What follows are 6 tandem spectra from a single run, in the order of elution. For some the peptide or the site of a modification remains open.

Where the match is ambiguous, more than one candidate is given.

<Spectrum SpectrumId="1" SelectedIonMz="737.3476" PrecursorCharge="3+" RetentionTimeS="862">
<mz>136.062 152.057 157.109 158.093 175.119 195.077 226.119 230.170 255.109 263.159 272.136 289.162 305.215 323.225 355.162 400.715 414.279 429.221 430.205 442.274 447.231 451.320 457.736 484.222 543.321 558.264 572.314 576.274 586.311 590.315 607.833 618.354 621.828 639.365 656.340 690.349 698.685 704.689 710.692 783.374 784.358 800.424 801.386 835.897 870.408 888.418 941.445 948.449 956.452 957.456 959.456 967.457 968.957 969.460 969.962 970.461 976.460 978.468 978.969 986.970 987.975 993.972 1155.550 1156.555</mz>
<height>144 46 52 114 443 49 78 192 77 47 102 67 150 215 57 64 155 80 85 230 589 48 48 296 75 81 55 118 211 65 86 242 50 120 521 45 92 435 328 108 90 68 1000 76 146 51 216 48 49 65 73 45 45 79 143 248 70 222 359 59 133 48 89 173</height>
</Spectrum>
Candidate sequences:
1) (+304.21)-HTQENTRAS(+79.97)PQEGTNR (prob. 99%)
PTMs: a TMTpro tag on the N-terminus and phosphorylation on S9
Matched intensity: 58%
Assignments: 175.119 y_1, 289.162 y_2, 447.231 y_4, 576.274 y_5, 801.386 y_7, 442.274 b_1, 543.321 b_2, 800.424 b_4, 400.715 b_4++, 457.736 b_5++, 586.311 b_7++, 621.828 b_8++, 157.109 y_1-H2O, 158.093 y_1-NH3, 272.136 y_2-NH3, 429.221 y_4-H2O, 430.205 y_4-NH3, 558.264 y_5-H2O, 783.374 y_7-H2O, 784.358 y_7-NH3, 870.408 y_8-H3PO4, 941.445 y_9-H3PO4, 835.897 y_15-H3PO4++, 263.159 b_2-H2O++, 656.340 b_9-H3PO4++, 414.279 a_1, 704.689 parent-H3PO4+++, 226.119 internal PQ, 355.162 internal PQE, 305.215 intact tag

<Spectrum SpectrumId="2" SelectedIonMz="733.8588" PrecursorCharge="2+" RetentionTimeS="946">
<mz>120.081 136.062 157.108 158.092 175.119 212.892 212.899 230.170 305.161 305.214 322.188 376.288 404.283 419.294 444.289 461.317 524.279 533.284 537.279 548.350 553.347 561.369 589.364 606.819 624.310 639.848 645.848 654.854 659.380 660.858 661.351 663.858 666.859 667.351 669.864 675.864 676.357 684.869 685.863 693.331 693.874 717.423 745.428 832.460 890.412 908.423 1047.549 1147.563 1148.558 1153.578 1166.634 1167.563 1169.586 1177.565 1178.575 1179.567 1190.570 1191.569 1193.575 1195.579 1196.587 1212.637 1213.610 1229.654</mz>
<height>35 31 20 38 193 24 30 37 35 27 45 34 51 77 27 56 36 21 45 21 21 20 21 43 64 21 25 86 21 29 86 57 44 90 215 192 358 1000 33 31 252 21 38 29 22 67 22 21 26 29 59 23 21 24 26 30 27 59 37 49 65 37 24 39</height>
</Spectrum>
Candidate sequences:
1) (+304.21)-RSQS(+79.97)SSQFR (prob. 95%)
PTMs: a TMTpro tag on the N-terminus and phosphorylation on S4
Matched intensity: 42%
Assignments: 175.119 y_1, 322.188 y_2, 537.279 y_4, 624.310 y_5, 461.317 b_1, 548.350 b_2, 157.108 y_1-H2O, 158.092 y_1-NH3, 305.161 y_2-NH3, 693.331 y_6-H3PO4, 908.423 y_8-H3PO4, 659.380 b_3-NH3, 745.428 b_4-H3PO4, 832.460 b_5-H3PO4, 1047.549 b_7-H3PO4, 524.279 b_7-H3PO4++, 684.869 parent-H3PO4++, 120.081 F immonium, 305.214 intact tag

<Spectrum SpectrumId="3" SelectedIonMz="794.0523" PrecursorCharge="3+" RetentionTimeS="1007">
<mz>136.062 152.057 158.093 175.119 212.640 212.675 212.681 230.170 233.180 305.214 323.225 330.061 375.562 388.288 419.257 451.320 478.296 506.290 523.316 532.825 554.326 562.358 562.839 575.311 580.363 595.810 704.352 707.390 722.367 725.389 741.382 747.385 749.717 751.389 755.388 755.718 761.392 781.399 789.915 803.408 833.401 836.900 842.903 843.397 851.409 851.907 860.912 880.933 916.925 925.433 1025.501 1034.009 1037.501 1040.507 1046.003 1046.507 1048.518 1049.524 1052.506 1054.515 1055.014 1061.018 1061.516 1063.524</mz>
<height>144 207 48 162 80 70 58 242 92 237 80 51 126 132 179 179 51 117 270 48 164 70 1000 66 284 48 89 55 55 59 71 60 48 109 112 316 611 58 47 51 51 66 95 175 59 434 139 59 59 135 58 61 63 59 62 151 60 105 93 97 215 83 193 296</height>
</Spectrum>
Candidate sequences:
1) (+304.21)-NSS(+79.97)EERSRPNSGDEK(+304.21) (prob. 70%)
2) (+304.21)-NSSEERS(+79.97)RPNSGDEK(+304.21) (prob. 15%)
3) (+304.21)-NSSEERSRPNS(+79.97)GDEK(+304.21) (prob. 10%)
The fragments leave the site open.
Assignments, assuming the first: 451.320 y_1, 580.363 y_2, 725.389 y_10++, 789.915 y_11++, 419.257 b_1, 506.290 b_2, 562.358 y_2-H2O, 781.399 y_11-NH3++, 575.311 b_3-H3PO4, 704.352 b_4-H3PO4, 833.401 b_5-H3PO4, 722.367 b_10-H3PO4++, 851.907 b_13-H3PO4++, 478.296 a_2, 761.392 parent-H3PO4+++, 305.214 intact tag

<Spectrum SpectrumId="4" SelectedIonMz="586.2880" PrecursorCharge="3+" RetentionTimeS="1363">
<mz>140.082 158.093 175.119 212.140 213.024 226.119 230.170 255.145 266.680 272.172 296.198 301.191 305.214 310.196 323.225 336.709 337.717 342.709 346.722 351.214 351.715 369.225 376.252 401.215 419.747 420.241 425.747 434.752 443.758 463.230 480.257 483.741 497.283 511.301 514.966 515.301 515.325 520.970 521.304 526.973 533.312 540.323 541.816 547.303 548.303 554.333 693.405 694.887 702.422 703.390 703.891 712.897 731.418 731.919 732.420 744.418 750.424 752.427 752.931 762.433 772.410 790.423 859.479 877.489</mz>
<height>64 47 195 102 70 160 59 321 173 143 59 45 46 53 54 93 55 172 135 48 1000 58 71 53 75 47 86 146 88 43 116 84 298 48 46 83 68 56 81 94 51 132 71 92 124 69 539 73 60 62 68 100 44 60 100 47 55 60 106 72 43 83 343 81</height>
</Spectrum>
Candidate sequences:
1) (+304.21)-ARST(+79.97)PS(+79.97)PVPQPR (prob. 80%)
2) (+304.21)-ARS(+79.97)TPS(+79.97)PVPQPR (prob. 15%)
The fragments leave the site open.
Assignments, assuming the first: 175.119 y_1, 272.172 y_2, 497.283 y_4, 693.405 y_6, 376.252 b_1, 266.680 b_2++, 310.196 b_3++, 158.093 y_1-NH3, 255.145 y_2-NH3, 480.257 y_4-NH3, 762.433 y_7-H3PO4, 859.479 y_8-H3PO4, 515.325 b_2-NH3, 301.191 b_3-H2O++, 702.422 b_4-H3PO4, 351.715 b_4-H3PO4++, 483.741 b_6-H3PO4++, 226.119 internal PQ, 305.214 intact tag

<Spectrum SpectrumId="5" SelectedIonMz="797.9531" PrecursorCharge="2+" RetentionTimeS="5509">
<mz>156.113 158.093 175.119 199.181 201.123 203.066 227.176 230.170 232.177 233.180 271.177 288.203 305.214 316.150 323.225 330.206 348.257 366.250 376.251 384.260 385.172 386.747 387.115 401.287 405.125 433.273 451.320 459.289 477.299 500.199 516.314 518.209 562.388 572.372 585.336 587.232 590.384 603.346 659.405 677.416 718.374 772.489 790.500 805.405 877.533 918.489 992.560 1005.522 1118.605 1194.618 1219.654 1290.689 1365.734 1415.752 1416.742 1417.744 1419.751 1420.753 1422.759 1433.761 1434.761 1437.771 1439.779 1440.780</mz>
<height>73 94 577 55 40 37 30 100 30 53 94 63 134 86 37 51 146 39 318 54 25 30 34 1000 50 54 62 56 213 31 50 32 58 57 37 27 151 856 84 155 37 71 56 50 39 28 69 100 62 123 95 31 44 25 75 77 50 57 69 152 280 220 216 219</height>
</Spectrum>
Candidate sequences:
1) (+304.21)-ATISLSDSDLLR (prob. 99%)
PTMs: a TMTpro tag on the N-terminus
Matched intensity: 70%
Assignments: 175.119 y_1, 288.203 y_2, 401.287 y_3, 516.314 y_4, 603.346 y_5, 718.374 y_6, 805.405 y_7, 918.489 y_8, 1005.522 y_9, 1118.605 y_10, 1219.654 y_11, 376.251 b_1, 477.299 b_2, 590.384 b_3, 677.416 b_4, 790.500 b_5, 877.533 b_6, 992.560 b_7, 1194.618 b_9, 158.093 y_1-NH3, 271.177 y_2-NH3, 384.260 y_3-NH3, 585.336 y_5-H2O, 459.289 b_2-H2O, 572.372 b_3-H2O, 659.405 b_4-H2O, 772.489 b_5-H2O, 348.257 a_1, 562.388 a_3, 199.181 internal LL-CO, 201.123 internal IS, 203.066 internal SD, 227.176 internal LL, 316.150 internal LSD, 405.125 internal SDSD, 305.214 intact tag

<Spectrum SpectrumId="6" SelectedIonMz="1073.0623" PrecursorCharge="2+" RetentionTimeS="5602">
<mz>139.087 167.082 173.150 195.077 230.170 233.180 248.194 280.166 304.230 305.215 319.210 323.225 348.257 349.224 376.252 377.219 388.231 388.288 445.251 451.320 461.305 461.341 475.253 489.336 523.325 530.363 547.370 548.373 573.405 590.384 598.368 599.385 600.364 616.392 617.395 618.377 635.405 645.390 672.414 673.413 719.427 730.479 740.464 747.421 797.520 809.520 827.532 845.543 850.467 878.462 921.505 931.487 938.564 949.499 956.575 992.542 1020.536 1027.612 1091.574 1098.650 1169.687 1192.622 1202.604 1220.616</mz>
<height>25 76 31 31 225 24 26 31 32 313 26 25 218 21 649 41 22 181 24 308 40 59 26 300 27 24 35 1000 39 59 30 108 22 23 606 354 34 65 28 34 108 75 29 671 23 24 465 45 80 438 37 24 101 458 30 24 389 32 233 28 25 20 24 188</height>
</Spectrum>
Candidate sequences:
1) (+304.21)-ALEEMAAAEPLS(+79.97)PK(+304.21) (prob. 99%)
PTMs: a TMTpro tag on the N-terminus, phosphorylation on S12 and a TMTpro tag on K14
Matched intensity: 82%
Assignments: 451.320 y_1, 548.373 y_2, 376.252 b_1, 489.336 b_2, 618.377 b_3, 747.421 b_4, 878.462 b_5, 949.499 b_6, 1020.536 b_7, 1091.574 b_8, 1220.616 b_9, 530.363 y_2-H2O, 617.395 y_3-H3PO4, 730.479 y_4-H3PO4, 827.532 y_5-H3PO4, 956.575 y_6-H3PO4, 1027.612 y_7-H3PO4, 1098.650 y_8-H3PO4, 1169.687 y_9-H3PO4, 600.364 b_3-H2O, 931.487 b_6-H2O, 1202.604 b_9-H2O, 348.257 a_1, 461.341 a_2, 590.384 a_3, 719.427 a_4, 850.467 a_5, 921.505 a_6, 992.542 a_7, 1192.622 a_9, 305.215 intact tag

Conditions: Organism of origin: Mus musculus. The study looks for mechanisms of therapeutic escape in CRLF2-rearranged Ph-like acute lymphoblastic leukemia patient-derived xenografts treated in vivo with the JAK inhibitor ruxolitinib. Leukemia cells harvested at five treatment timepoints from two xenograft models were combined in one TMT16 phosphoproteomics pool. The pool was fractionated, and each run is one fraction. Sample conditions: run type: fraction series; material: leukemia cells from xenograft; health: CRLF2-rearranged Ph-like B-cell acute lymphoblastic leukemia; treatment: ruxolitinib in vivo; extract: TiO2 phosphopeptide enrichment; mixed channels: ruxolitinib 0, 3, 7, 28, 56 days in two xenograft models; fraction: 18. The proteins underwent trypsin digestion. The fragmentation method was HCD, and the measurements were made on Q Exactive HF.